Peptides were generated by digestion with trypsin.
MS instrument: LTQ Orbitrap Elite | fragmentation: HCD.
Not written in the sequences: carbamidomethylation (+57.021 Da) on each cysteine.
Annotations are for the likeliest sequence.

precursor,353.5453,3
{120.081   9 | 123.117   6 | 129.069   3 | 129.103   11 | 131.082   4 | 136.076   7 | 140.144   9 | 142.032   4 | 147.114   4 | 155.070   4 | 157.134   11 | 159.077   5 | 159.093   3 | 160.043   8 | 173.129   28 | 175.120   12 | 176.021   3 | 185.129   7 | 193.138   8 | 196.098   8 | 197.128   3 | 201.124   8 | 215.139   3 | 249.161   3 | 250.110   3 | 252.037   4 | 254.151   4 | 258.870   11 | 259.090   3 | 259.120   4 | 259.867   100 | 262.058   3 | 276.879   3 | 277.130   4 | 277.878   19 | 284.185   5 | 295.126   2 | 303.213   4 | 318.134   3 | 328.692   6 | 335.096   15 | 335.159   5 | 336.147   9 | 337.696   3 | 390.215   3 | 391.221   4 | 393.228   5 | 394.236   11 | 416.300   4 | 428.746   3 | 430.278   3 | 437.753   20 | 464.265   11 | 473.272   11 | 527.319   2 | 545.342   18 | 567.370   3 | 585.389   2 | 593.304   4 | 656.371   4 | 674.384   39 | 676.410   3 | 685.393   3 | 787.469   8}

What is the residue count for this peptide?
Length: 9 residues.

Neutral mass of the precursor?
Subtract 1.00728 from the m/z and multiply the result by 3: 1057.614 Da.

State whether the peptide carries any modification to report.
The answer is no.

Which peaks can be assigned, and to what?
* 157.134 = a2
* 175.120 = y1
* 185.129 = b2
* 254.151 = b3-H2O
* 303.213 = y2
* 328.692 = y5-H2O^2
* 337.696 = y5^2
* 394.236 = y6^2
* 416.300 = y3
* 428.746 = y7-H2O^2
* 437.753 = y7^2
* 464.265 = y8-H2O^2
* 473.272 = y8^2
* 545.342 = y4
* 656.371 = y5-H2O
* 674.384 = y5
* 787.469 = y6

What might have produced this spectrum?
* LASLEELKR [99%]

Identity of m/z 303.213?
m/z 303.213 corresponds to y2, i.e. the last 2 residues (KR), charge 1+.